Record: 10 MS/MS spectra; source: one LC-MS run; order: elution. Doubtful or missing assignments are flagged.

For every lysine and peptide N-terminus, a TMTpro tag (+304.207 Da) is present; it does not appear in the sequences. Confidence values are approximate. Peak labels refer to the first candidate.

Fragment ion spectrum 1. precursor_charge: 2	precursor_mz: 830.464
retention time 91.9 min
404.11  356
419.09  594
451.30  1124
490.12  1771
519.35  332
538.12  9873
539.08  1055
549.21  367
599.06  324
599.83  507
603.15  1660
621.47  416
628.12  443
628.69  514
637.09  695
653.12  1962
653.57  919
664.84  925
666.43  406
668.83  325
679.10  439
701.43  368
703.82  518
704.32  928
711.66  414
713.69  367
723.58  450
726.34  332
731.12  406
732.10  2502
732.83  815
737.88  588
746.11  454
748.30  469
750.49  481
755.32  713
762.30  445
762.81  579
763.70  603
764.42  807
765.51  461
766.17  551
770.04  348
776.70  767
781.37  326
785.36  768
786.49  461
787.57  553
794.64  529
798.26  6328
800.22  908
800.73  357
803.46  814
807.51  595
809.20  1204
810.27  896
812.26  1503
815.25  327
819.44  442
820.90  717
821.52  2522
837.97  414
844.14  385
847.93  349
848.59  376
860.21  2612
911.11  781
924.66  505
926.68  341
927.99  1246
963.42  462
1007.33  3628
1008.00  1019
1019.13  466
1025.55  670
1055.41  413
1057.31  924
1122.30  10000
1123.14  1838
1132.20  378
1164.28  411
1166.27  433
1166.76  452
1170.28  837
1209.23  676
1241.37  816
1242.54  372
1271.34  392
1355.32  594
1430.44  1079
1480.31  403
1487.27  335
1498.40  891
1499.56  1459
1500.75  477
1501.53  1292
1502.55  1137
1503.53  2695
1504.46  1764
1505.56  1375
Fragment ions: 451.30 = y1 +K, 538.12 = y2 +S, 653.12 = y3 +N(deam), 800.22 = y4 +F, 1057.31 = y6 +EQ, 1170.28 = y7 +L, 1241.37 = y8 +A, 419.09 = b1 +N, 490.12 = b2 +A, 603.15 = b3 +L, 732.10 = b4 +E, 860.21 = b5 +Q, 1007.33 = b6 +F, 1122.30 = b7 +N(deam), 821.52 = prec-H2O^2+, 539.08 = y2 isotope, 1123.14 = b7 isotope, 1242.54 = y8 isotope
Interpretation: NALEQFN(deam)SK
Conf.: 0.99
Calculated monoisotopic mass: 1658.9125 Da; Share of listed intensity explained: 44%; Neutral mass: 1658.913 Da; Stretches of unproven order: none

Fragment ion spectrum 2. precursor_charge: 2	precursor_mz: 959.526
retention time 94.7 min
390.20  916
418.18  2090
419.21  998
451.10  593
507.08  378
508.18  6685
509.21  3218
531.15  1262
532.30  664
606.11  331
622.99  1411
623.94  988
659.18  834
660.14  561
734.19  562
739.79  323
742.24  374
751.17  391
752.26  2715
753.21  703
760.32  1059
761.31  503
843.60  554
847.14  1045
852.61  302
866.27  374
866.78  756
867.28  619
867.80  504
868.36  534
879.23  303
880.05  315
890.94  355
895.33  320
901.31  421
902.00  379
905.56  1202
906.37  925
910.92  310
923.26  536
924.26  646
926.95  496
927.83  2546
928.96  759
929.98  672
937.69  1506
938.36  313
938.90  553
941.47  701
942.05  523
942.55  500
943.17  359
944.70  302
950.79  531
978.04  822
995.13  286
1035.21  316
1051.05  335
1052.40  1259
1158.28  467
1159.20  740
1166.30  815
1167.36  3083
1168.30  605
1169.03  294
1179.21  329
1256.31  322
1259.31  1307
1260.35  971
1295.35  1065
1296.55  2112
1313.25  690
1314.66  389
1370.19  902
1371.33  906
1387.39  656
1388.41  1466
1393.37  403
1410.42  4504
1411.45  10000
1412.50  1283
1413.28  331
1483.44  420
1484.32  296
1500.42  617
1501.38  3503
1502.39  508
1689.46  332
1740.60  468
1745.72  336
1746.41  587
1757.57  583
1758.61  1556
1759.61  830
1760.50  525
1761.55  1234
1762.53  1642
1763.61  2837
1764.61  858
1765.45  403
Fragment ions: 451.10 = y1 +K, 508.18 = y2 +G, 622.99 = y3 +N(deam), 752.26 = y4 +E, 867.28 = y5 +D, 1158.28 = y7 +YQ, 1259.31 = y8 +T, 1387.39 = y9 +Q, 1500.42 = y10 +I, 418.18 = b1 +I, 531.15 = b2 +I, 659.18 = b3 +Q, 760.32 = b4 +T, 923.26 = b5 +Y, 1166.30 = b7 +QD, 1295.35 = b8 +E, 1410.42 = b9 +N(deam), 606.11 = y3-NH3, 734.19 = y4-H2O, 1483.44 = y10-NH3, 742.24 = b4-H2O, 1393.37 = b9-NH3, 390.20 = a1, 895.33 = a5, 753.21 = y4 isotope, 761.31 = b4 isotope, 1260.35 = y8 isotope, 1484.32 = y10-NH3 isotope
Interpretation: IIQTYQDEN(deam)GK
Conf.: 0.99
Calculated monoisotopic mass: 1917.0341 Da; Share of listed intensity explained: 32%; Neutral mass: 1917.037 Da; Stretches of unproven order: none

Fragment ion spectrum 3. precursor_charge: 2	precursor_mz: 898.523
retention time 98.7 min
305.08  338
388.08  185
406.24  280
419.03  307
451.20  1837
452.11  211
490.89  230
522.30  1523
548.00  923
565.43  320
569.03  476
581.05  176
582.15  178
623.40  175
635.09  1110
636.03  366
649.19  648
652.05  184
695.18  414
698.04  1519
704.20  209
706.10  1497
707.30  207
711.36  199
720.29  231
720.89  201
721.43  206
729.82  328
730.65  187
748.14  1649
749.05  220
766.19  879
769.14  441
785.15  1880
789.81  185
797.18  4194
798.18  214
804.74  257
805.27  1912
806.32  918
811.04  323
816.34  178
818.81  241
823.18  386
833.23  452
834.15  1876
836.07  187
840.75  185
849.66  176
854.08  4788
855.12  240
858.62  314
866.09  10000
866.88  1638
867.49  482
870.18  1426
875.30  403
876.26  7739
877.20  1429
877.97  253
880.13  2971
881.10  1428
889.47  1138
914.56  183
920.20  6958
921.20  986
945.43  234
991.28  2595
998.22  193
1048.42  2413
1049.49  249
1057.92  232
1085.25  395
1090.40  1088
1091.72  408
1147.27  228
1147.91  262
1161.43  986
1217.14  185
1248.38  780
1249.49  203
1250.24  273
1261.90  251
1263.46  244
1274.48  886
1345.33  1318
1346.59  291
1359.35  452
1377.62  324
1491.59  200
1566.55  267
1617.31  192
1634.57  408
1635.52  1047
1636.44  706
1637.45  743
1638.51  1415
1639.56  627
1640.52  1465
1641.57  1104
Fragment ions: 451.20 = y1 +K, 522.30 = y2 +A, 635.09 = y3 +L, 706.10 = y4 +A, 876.26 = y6 +AV, 1048.42 = y8 +GN(deam), 1248.38 = y10 +TV, 1377.62 = y11 +E, 419.03 = b1 +N, 548.00 = b2 +E, 649.19 = b3 +T, 748.14 = b4 +V, 920.20 = b6 +GN(deam), 1090.40 = b8 +AV, 1161.43 = b9 +A, 1274.48 = b10 +L, 1345.33 = b11 +A, 720.29 = a4, 805.27 = y5 or b5, 991.28 = b7 or y7, 889.47 = prec-H2O^2+, 452.11 = y1 isotope, 636.03 = y3 isotope, 707.30 = y4 isotope, 749.05 = b4 isotope, 877.20 = y6 isotope, 921.20 = b6 isotope, 1049.49 = y8 isotope, 1249.49 = y10 isotope
Interpretation: NETVGN(deam)AVALAK
Conf.: 0.90
Calculated monoisotopic mass: 1795.0337 Da; Share of listed intensity explained: 43%; Neutral mass: 1795.031 Da; Stretches of unproven order: G5-N6, A7-V8

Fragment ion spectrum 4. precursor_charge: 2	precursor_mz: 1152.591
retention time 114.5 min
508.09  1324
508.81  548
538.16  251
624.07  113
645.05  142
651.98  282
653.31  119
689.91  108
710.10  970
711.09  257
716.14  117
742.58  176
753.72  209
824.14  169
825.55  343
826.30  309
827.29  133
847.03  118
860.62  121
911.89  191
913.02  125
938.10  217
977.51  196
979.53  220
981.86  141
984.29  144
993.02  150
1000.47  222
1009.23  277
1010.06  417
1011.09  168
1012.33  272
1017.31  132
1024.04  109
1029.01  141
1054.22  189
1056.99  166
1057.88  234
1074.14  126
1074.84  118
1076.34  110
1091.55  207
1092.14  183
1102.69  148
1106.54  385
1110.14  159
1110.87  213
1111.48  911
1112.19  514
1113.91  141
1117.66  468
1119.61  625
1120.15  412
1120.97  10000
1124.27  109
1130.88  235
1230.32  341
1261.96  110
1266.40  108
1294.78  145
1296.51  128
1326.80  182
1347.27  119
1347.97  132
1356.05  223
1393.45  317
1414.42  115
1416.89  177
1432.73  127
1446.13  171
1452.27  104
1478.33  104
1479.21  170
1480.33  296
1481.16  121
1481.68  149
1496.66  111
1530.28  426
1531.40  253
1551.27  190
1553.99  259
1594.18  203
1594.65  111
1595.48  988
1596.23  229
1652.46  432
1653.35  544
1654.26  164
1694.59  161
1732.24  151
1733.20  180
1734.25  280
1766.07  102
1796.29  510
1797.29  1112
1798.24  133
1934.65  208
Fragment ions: 508.09 = y2 +GK, 710.10 = y4 +SD, 938.10 = y6 +LD, 1009.23 = y7 +A, 826.30 = y13^2+, 651.98 = b3 +SM(ox)I, 711.09 = y4 isotope
Interpretation: SM(ox)ITASYGYALDSDGK isolated at M+1
Conf.: 0.55
Neutral mass: 2303.167 Da (M+1 peak)

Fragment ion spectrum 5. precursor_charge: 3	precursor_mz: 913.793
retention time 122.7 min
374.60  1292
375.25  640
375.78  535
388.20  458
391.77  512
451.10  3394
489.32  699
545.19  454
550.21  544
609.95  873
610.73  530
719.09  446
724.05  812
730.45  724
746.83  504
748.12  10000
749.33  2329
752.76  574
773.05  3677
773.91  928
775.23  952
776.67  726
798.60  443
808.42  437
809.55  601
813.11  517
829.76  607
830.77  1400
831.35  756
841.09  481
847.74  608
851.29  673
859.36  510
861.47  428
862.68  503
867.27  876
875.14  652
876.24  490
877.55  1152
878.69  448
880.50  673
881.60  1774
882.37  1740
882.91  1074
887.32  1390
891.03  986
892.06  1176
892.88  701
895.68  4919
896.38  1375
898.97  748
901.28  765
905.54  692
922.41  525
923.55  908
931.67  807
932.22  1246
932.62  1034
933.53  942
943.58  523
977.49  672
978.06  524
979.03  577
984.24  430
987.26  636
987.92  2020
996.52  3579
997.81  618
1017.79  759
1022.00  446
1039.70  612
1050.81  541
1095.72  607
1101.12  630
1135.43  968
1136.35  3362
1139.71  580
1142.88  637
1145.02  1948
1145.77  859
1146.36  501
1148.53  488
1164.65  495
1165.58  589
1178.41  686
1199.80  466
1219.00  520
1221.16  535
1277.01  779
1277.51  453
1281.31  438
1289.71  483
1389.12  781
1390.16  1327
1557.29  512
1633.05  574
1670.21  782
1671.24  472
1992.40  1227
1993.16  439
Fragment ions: 451.10 = y1 +K, 550.21 = y2 +V, 748.12 = y4 +PT, 374.60 = y4^2+, 977.49 = y6 +TQ, 609.95 = b2 +SW(diox), 773.05 = b3 +Y, 752.76 = b9^2+, 881.60 = b11^2+ +EE, 932.22 = b12^2+ +T, 996.52 = b13^2+ +Q, 1145.02 = b16^2+ +PTV, 859.36 = y5-NH3, 1136.35 = b16-H2O^2+, 773.91 = b3 isotope
Interpretation: SW(diox)YPYDQLDEETQPTVK
Conf.: 0.85
Calculated monoisotopic mass: 2738.3572 Da; Share of listed intensity explained: 34%; Neutral mass: 2738.357 Da; Stretches of unproven order: S1-W2, P4-D9, P14-T15

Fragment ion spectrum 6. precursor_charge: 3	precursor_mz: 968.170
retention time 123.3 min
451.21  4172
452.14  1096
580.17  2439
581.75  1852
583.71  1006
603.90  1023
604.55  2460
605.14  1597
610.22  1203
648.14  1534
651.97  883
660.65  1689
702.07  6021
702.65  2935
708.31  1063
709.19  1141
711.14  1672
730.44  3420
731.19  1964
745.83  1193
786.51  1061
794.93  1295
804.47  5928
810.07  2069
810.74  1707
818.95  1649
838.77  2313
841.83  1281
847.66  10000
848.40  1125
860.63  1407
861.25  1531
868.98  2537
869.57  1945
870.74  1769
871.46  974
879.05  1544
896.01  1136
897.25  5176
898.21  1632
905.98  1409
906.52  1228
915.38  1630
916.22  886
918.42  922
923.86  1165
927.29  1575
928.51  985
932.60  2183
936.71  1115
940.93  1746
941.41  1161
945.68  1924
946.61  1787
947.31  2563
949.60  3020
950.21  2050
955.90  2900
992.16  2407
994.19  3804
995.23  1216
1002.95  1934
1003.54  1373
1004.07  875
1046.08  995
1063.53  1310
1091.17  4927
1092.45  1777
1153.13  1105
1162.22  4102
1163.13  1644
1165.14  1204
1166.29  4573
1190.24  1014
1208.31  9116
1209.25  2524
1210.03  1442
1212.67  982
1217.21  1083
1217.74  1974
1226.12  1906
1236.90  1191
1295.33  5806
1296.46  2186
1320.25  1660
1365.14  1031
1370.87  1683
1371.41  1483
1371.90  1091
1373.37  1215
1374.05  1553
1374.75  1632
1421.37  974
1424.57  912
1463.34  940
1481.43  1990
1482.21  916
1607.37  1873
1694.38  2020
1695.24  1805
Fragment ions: 451.21 = y1 +K, 580.17 = y2 +E, 709.19 = y3 +E, 810.07 = y4 +T, 897.25 = y5 +S, 1208.31 = y8 +PTL, 1295.33 = y9 +S, 1424.57 = y10 +E, 1481.43 = y11 +G, 906.52 = y15^2+, 955.90 = y16^2+ +V, 992.16 = b7, 1091.17 = b8 +V, 1320.25 = b11 +AGT, 660.65 = b11^2+, 1421.37 = b12 +T, 711.14 = b12^2+, 1607.37 = b14 +GE, 804.47 = b14^2+, 1694.38 = b15 +S, 847.66 = b15^2+, 702.07 = b12-H2O^2+, 730.44 = b13-H2O^2+, 994.19 = b18-H2O^2+, 1162.22 = b9 or b21^2+, 452.14 = y1 isotope, 898.21 = y5 isotope, 1209.25 = y8 isotope, 1296.46 = y9 isotope, 1695.24 = b15 isotope
Interpretation: N(deam)GTDSLVVAGTTGESPTLSTEEK
Conf.: 0.90
Calculated monoisotopic mass: 2901.4952 Da; Share of listed intensity explained: 47%; Neutral mass: 2901.488 Da; Stretches of unproven order: N1-V7, A9-T11, P16-L18

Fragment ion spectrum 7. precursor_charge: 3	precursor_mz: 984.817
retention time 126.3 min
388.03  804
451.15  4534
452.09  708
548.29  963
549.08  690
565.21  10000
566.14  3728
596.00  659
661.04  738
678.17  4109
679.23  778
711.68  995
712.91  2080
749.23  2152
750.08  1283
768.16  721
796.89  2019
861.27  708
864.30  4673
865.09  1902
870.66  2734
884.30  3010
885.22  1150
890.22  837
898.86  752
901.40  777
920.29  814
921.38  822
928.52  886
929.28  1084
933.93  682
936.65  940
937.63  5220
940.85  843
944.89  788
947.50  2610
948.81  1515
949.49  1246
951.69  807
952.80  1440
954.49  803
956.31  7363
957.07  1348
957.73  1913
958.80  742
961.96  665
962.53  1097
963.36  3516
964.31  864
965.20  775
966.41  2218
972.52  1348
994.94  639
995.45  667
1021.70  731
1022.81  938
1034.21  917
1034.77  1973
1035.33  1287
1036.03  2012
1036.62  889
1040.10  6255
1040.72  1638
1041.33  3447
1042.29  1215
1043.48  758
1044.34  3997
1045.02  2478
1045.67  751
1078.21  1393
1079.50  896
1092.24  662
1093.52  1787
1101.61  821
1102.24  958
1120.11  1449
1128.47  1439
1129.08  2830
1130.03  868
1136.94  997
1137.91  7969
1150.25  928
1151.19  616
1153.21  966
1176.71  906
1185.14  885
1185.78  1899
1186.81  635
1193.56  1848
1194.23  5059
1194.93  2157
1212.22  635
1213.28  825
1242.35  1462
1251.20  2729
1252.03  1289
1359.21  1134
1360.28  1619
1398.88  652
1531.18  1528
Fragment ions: 451.15 = y1 +K, 565.21 = y2 +N, 678.17 = y3 +L, 749.23 = y4 +A, 864.30 = y5 +D, 963.36 = y6 +V, 711.68 = y11^2+, 768.16 = y12^2+ +N, 796.89 = y13^2+ +G, 870.66 = y14^2+ +F, 898.86 = y15^2+ +G, 956.31 = y16^2+ +N(deam), 1034.77 = y18^2+ +GV, 1120.11 = y20^2+ +GN, 1193.56 = y21^2+ +F, 884.30 = b5, 1040.10 = b7 +GV, 1212.22 = b9 +N(deam)G, 937.63 = b16^2+, 994.94 = b17^2+ +D, 1044.34 = b18^2+ +V, 1137.91 = b20^2+ +DA, 1194.23 = b21^2+ +L, 861.27 = y14-H2O^2+, 1035.33 = b18-H2O^2+, 1128.47 = b20-H2O^2+, 679.23 = y3 isotope, 750.08 = y4 isotope, 885.22 = b5 isotope, 964.31 = y6 isotope
Interpretation: M(ox)NFGNGVN(deam)GFGNGSQADVDALNK isolated at M+1
Conf.: 0.50
Competing matches: M(ox)NFGN(deam)GVNGFGNGSQADVDALNK isolated at M+1 (prob. 0.30)
Neutral mass: 2951.429 Da (M+1 peak)

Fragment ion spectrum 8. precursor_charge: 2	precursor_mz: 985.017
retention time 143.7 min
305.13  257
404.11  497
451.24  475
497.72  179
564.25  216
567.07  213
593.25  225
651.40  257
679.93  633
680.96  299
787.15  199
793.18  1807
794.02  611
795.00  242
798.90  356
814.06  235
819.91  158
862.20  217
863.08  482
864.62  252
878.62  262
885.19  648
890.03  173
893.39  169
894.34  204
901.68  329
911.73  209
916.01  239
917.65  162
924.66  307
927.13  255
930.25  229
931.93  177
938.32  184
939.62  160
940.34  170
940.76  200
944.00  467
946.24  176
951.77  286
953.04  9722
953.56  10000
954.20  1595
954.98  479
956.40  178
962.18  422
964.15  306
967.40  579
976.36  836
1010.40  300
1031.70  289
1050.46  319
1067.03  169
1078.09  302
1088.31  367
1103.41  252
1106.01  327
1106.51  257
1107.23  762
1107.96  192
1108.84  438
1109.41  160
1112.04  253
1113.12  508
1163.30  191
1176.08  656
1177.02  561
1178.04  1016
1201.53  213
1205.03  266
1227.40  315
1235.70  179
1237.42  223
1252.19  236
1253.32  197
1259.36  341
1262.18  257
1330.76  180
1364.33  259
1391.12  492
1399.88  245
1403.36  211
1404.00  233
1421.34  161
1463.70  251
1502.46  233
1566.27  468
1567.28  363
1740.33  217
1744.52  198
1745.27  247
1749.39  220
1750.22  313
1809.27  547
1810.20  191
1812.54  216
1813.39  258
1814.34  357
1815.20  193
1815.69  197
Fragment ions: 863.08 = y7, 404.11 = b1 +V, 567.07 = b2 +M(diox), 793.18 = b4 +II, 1106.51 = b7 +PTD, 1364.33 = b9 +EE, 1088.31 = b7-H2O, 862.20 = a5, 794.02 = b4 isotope
Interpretation: VM(diox)IIPTDEEVM(ox)IAR
Conf.: 0.40
Neutral mass: 1968.019 Da

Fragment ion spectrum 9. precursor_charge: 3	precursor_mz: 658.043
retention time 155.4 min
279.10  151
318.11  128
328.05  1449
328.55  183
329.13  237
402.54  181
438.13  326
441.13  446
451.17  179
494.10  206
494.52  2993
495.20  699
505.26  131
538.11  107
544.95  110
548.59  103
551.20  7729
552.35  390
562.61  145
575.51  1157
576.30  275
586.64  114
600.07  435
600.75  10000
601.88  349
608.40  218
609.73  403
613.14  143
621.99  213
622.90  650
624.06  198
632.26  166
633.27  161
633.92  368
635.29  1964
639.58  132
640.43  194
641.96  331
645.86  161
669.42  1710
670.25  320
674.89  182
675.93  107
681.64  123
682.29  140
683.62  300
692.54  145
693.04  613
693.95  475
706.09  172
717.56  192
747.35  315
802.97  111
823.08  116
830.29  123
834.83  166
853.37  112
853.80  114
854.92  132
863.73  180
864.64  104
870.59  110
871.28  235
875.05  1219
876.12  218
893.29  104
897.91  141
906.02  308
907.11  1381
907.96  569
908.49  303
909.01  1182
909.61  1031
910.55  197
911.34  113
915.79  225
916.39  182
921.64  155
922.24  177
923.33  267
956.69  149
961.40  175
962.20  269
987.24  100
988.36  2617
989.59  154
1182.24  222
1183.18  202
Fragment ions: 635.29 = y3 +PSK, 871.28 = y5 +VD(na), 633.92 = b3 +AEE, 747.35 = b4 +L, 875.05 = b6 +GA, 438.13 = b6^2+, 988.36 = b7 +I, 494.52 = b7^2+, 551.20 = b8^2+ +I, 600.75 = b9^2+ +V, 575.51 = y8-H2O^2+, 669.42 = b10^2+ or y10^2+, 876.12 = b6 isotope
Interpretation: AEELGAIIVDPSK with a sodium ion in place of a proton (+21.982 Da); the site is not settled
Conf.: 0.40
Neutral mass: 1971.107 Da

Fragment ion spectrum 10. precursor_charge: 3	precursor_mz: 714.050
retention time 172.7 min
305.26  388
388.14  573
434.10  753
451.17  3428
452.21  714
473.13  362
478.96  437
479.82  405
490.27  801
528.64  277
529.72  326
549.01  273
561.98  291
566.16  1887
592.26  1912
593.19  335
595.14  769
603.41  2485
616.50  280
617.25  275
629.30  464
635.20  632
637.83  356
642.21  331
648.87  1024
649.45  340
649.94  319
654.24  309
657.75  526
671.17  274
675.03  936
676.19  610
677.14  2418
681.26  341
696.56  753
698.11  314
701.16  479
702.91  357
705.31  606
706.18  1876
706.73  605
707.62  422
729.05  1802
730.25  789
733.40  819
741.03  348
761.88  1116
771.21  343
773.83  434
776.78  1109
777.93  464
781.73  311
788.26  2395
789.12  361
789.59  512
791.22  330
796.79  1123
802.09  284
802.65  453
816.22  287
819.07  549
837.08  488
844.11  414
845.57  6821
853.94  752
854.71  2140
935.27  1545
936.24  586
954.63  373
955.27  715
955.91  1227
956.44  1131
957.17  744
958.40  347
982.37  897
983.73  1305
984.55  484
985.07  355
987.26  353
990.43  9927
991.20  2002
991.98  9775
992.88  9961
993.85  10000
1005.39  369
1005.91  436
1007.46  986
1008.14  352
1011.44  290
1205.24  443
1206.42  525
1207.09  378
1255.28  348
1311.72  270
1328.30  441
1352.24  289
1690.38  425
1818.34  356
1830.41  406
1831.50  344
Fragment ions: 451.17 = y1 +K, 566.16 = y2 +D, 729.05 = y3 +Y, 844.11 = y4 +D, 957.17 = y5 +I, 1205.24 = y7 +PE(na), 603.41 = y7^2+, 677.14 = y8^2+ +F, 733.40 = y9^2+ +I, 853.94 = y11^2+ +QL, 561.98 = b2 +EQ, 675.03 = b3 +L, 788.26 = b4 +I, 935.27 = b5 +F, 592.26 = b7^2+ +PE(na), 648.87 = b8^2+ +I, 706.18 = b9^2+ +D, 845.57 = b11^2+ +YD, 771.21 = b4-NH3, 452.21 = y1 isotope, 730.25 = y3 isotope, 789.12 = b4 isotope, 936.24 = b5 isotope
Interpretation: EQLIFPEIDYDK, carrying a sodium ion in place of a proton (+21.982 Da) at an undetermined site
Conf.: 0.90
Neutral mass: 2139.128 Da

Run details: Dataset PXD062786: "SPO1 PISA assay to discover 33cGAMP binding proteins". Organism: Bacillus phage SPO1. Sample conditions: material: phage-infected cell lysate; extract: soluble protein after heat treatment (PISA); multiplexed conditions: buffer control, 3′3′-cGAMP 200 µM, 3′3′-cGG 200 µM; heat gradient 48–58 °C. Proteolysis: trypsin. For these measurements the instrument was Orbitrap Eclipse and fragmentation was done by CID. MS2 resolution: low (0.5 m/z tolerance).